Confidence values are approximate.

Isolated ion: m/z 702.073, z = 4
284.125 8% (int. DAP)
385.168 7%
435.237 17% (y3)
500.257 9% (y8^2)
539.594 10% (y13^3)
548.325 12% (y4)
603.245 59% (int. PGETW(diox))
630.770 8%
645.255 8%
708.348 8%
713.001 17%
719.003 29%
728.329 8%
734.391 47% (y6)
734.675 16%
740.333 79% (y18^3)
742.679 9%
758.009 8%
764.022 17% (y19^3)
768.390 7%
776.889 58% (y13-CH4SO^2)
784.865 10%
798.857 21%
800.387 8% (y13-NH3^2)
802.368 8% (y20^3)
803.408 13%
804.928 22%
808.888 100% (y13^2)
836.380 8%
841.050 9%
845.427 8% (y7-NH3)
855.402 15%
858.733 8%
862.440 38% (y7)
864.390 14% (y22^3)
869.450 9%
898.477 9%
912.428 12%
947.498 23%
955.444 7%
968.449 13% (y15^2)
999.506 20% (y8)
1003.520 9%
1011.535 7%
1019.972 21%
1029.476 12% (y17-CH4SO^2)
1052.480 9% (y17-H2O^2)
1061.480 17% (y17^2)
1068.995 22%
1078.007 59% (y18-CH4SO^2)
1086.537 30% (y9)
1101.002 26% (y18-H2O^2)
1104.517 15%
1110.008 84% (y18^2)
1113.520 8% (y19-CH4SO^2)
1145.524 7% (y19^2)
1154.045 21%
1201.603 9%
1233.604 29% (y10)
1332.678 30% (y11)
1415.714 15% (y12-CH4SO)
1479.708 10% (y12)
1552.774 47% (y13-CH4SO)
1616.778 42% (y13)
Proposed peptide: ITADDAPGETW(diox)HM(ox)VFSHQGEIPYR (prob. 85%)
PTMs: dioxidation on W11 and oxidation on M13 | Formula: C123H177N33O41S | Calculated monoisotopic mass: 2804.2500 Da | Bonds covered: 16 of 23 | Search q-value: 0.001 | Stretches of unproven order: I1-T2, A3-D4, G8-E9, T10-W11, G19-E20, P22-R24

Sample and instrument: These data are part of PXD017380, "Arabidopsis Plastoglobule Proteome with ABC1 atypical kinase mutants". Sample species: Arabidopsis thaliana. Conditions of this sample: strain: Col-0; time: 2.5 weeks growth; medium: soil, 16 hour photoperiod. Proteolysis was carried out with trypsin. The measurements were made on Q Exactive.